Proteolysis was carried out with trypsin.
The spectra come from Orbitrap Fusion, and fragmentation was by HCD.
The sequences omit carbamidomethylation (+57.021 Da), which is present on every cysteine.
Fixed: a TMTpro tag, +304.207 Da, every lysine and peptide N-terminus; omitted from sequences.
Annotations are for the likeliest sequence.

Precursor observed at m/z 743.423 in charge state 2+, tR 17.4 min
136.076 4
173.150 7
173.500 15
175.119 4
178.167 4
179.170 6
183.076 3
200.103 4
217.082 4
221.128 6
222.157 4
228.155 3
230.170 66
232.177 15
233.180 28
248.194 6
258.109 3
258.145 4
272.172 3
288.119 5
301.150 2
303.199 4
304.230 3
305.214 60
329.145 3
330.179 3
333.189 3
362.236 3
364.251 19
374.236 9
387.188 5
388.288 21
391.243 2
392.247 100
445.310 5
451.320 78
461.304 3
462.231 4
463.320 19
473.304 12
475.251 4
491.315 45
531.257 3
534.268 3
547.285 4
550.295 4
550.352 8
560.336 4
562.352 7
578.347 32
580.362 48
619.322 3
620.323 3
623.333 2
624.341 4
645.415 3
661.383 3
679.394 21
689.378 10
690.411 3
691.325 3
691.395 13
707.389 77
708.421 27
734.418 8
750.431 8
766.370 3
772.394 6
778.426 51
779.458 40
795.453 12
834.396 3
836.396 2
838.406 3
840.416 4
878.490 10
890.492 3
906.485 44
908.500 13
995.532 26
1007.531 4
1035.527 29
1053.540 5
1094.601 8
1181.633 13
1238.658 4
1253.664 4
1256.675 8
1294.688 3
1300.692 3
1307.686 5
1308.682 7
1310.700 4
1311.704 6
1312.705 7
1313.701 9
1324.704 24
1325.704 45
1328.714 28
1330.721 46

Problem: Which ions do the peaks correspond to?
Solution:
mz,ion
200.103,internal-AQ
217.082,internal-SE
258.109,internal-QE
288.119,internal-SEA
305.214,cleaved tag
329.145,internal-EAQ
364.251,a1
387.188,internal-VSEA
392.247,b1
451.320,y1
463.320,a2
473.304,b2-H2O
491.315,b2
550.352,a3
560.336,b3-H2O
562.352,y2-H2O
578.347,b3
580.362,y2
679.394,a4
689.378,b4-H2O
690.411,y3-H2O
691.395,y3-NH3
707.389,b4
708.421,y3
734.418,prec-H2O++
750.431,a5
778.426,b5
779.458,y4
878.490,a6
890.492,y5-H2O
906.485,b6
908.500,y5
995.532,y6
1007.531,a7
1035.527,b7
1094.601,y7

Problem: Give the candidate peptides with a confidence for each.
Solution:
1) SVSEAQEK, probability 99%

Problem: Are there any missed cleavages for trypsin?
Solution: No missed sites.